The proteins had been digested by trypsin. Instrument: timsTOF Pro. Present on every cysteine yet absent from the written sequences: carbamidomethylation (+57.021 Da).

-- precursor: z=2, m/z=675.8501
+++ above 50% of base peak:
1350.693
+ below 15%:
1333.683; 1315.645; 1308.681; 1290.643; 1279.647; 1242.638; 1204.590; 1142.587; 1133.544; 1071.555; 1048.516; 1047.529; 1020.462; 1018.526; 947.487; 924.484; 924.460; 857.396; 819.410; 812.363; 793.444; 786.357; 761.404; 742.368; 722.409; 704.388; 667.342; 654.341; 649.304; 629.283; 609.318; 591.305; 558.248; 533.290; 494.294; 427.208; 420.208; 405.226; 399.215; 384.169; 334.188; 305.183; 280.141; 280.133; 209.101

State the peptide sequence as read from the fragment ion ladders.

From precursor m/z 675.8501 and charge 2+, the neutral mass comes to 1349.686 Da.

y series | from C-terminus | start H2O + H+ (19.018):
y ion 494.294: +475.276 = a gap, not read here
y ion 609.318: +115.024 = D
y ion 722.409: +113.091 = L/I
y ion 793.444: +71.035 = A
y ion 924.484: +131.040 = M
y ion 1071.555: +147.071 = F
y ion 1142.587: +71.032 = A
y ion 1279.647: +137.060 = H
Beyond the last y ion, up to the whole peptide (MH+): 71.05 = A

b ions: N-terminus first, starting mass one proton (1.007):
b2 209.101: +208.094 = tentatively A + H, order unknown
b3 280.141: +71.040 = A
b4 427.208: +147.067 = F
b5 558.248: +131.040 = M
b6 629.283: +71.035 = A
b7 742.368: +113.085 = L/I
b8 857.396: +115.028 = D
b9 1020.462: +163.066 = Y
b10 1133.544: +113.082 = L/I
b11 1204.590: +71.046 = A
Remainder from the last b ion to MH+ minus water: 128.09 = K

The match is the peptide AHAFMALDYLAK. Its calculated mass is 1349.680 Da. These steps cannot tell L from I.

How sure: 0.99
Assignments: 494.294 = y(4), 609.318 = y(5), 722.409 = y(6), 793.444 = y(7), 924.484 = y(8), 1071.555 = y(9), 1142.587 = y(10), 1279.647 = y(11), 209.101 = b(2), 280.141 = b(3), 427.208 = b(4), 558.248 = b(5), 629.283 = b(6), 742.368 = b(7), 857.396 = b(8), 1020.462 = b(9), 1133.544 = b(10), 1204.590 = b(11), 591.305 = y(5)-H2O, 704.388 = y(6)-H2O, 399.215 = a(4), 667.342 = precursor-NH3^2, 1350.693 = precursor